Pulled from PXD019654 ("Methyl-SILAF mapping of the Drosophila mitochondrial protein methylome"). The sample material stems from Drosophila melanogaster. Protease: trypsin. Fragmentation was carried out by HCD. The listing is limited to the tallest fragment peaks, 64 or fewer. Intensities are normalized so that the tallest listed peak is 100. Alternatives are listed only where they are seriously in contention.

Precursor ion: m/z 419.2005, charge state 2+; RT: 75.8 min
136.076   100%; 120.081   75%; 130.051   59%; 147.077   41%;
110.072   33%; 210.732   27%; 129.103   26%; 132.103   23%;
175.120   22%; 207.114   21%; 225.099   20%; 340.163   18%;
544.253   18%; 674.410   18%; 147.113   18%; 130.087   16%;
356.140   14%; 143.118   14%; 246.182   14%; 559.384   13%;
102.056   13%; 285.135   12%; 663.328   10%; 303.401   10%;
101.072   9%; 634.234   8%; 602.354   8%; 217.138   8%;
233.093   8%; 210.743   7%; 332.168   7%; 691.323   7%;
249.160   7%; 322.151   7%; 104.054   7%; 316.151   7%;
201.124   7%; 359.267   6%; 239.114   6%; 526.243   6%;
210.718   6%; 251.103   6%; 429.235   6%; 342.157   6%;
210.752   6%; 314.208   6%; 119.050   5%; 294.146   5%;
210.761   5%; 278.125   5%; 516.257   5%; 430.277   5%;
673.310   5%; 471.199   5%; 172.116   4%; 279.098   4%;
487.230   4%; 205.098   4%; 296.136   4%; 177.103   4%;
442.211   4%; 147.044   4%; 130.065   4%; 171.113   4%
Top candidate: TTHFGFQ [very likely, 90%]
Chemical formula: C39H52N10O11 | Calculated mass: 836.3817 Da | Precursor error: +5.7 ppm | Bonds covered: 4 of 6 | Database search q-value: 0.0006 | Taxon: Drosophila melanogaster | Precursor neutral mass: 836.386 Da | Specificity: one end was not made by the enzyme | Residues the ladder does not order: T1-H3
Matched peaks:
136.076   100% ?; 120.081   75% imm F; 130.051   59% y1-17; 147.077   41% y1;
110.072   33% imm H; 210.732   27% ?; 129.103   26% ?; 132.103   23% ?;
175.120   22% ?; 207.114   21% ?; 225.099   20% ?; 340.163   18% b3;
544.253   18% b5; 674.410   18% ?; 147.113   18% ?; 130.087   16% ?;
356.140   14% ?; 143.118   14% ?; 246.182   14% ?; 559.384   13% ?;
102.056   13% ?; 285.135   12% ?; 663.328   10% a6; 303.401   10% ?;
101.072   9% imm Q; 634.234   8% ?; 602.354   8% ?; 217.138   8% ?;
233.093   8% ?; 210.743   7% ?; 332.168   7% ?; 691.323   7% b6;
249.160   7% ?; 322.151   7% b3-18; 104.054   7% ?; 316.151   7% ?;
201.124   7% ?; 359.267   6% ?; 239.114   6% ?; 526.243   6% b5-18;
210.718   6% ?; 251.103   6% ?; 429.235   6% ?; 342.157   6% internal-HFG;
210.752   6% ?; 314.208   6% ?; 119.050   5% ?; 294.146   5% y2;
210.761   5% ?; 278.125   5% ?; 516.257   5% a5; 430.277   5% ?;
673.310   5% b6-18; 471.199   5% ?; 172.116   4% ?; 279.098   4% ?;
487.230   4% b4; 205.098   4% ?; 296.136   4% ?; 177.103   4% ?;
442.211   4% ?; 147.044   4% ?; 130.065   4% ?; 171.113   4% ?